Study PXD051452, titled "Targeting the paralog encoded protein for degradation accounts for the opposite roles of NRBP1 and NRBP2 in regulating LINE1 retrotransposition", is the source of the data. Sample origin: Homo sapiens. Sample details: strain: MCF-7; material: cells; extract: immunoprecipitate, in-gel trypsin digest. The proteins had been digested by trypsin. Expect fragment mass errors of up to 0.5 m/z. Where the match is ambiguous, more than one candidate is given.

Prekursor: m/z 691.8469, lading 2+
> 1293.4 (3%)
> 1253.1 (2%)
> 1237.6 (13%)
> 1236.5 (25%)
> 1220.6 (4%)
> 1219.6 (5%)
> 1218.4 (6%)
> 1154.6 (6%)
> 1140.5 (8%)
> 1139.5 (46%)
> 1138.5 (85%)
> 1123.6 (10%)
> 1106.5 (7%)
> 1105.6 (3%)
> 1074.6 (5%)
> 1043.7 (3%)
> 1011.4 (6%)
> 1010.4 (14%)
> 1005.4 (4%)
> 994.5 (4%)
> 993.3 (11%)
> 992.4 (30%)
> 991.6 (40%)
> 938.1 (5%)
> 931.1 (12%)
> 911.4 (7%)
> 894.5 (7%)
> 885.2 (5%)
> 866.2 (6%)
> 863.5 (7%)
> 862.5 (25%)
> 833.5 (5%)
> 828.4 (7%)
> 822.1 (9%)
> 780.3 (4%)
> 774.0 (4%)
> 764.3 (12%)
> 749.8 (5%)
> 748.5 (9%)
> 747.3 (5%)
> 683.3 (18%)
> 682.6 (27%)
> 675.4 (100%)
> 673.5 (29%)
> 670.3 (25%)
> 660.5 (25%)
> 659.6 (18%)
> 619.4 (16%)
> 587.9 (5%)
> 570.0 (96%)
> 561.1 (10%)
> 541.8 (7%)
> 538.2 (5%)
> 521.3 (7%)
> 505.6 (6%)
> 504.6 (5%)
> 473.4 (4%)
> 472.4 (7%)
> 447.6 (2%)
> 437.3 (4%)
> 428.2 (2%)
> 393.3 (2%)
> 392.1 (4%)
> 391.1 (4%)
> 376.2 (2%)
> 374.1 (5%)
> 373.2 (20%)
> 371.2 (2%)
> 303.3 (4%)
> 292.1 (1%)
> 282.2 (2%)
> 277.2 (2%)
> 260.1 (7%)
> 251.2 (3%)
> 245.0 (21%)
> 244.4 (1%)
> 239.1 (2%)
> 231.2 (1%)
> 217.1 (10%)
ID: TE(me)M(ox)ENEFVLIK
Posterior probability: 90%
Mods: methylation on E2 and oxidation on M3; Chemical formula: C61H99N13O21S; Monoisotopic mass: 1381.6799 Da; Mass error: -0.5 ppm; Bond coverage: 9 of 10; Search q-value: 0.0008; From protein: Keratin, type II cytoskeletal 8 (KRT8, P05787); Residues: 187-197; Species: Homo sapiens; Order not shown by the fragments: T1-E2
Assigned peaks: 570.0 -> y(9)(2+); 1138.5 -> y(9); 1139.5 -> y(9) M+1; 991.6 -> y(8); 992.4 -> y(8) M+1; 682.6 -> parent-H2O(2+); 1236.5 -> b(10); 862.5 -> y(7); 245.0 -> b(2); 373.2 -> y(3); 619.4 -> y(5); 1010.4 -> b(8); 1237.6 -> b(10) M+1; 764.3 -> b(6); 217.1 -> a(2); 748.5 -> y(6); 1106.5 -> b(9)-NH3; 260.1 -> y(2); 472.4 -> y(4); 521.3 -> b(4); 863.5 -> y(7) M+1; 911.4 -> b(7); 1011.4 -> b(8) M+1; 747.3 -> b(6)-NH3; 392.1 -> b(3); 1105.6 -> b(9)-H2O